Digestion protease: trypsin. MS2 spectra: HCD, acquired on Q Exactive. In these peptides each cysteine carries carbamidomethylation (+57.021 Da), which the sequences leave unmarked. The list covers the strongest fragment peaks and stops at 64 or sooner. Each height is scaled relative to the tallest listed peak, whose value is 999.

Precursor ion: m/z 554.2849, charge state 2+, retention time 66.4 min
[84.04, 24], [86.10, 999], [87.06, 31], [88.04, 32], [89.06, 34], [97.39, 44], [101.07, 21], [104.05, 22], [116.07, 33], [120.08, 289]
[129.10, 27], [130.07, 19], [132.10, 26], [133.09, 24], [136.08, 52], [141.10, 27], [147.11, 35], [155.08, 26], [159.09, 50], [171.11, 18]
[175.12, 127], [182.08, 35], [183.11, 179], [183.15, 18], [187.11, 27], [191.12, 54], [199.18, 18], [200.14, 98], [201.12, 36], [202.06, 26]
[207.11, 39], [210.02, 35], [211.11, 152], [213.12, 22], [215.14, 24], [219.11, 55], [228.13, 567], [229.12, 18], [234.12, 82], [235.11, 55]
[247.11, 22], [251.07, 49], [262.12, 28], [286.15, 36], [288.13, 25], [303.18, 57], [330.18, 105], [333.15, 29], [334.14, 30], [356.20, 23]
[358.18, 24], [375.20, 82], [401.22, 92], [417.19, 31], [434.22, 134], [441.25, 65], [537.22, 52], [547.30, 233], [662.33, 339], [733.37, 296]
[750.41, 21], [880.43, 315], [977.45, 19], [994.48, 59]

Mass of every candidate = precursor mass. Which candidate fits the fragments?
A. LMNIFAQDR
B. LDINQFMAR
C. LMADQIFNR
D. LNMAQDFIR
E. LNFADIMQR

Answer: E, LNFADIMQR.

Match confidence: very strong
Peak annotations: 84.04: immonium Q-NH3, 86.10: immonium L/I, 87.06: immonium N, 88.04: immonium D, 101.07: immonium Q, 104.05: immonium M, 120.08: immonium F, 175.12: y(1)+, 191.12: int(FA-CO), 200.14: a(2)+, 201.12: int(DI-CO), 211.11: b(2)-NH3+, 219.11: int(FA), 228.13: b(2)+, 229.12: int(DI), 234.12: int(NF-CO), 262.12: int(NF), 286.15: y(2)-NH3+, 303.18: y(2)+, 333.15: int(NFA), 334.14: int(FAD), 358.18: b(3)-NH3+, 375.20: b(3)+, 417.19: y(3)-NH3+, 434.22: y(3)+, 547.30: y(4)+, 662.33: y(5)+, 733.37: y(6)+, 880.43: y(7)+, 977.45: y(8)-NH3+, 994.48: y(8)+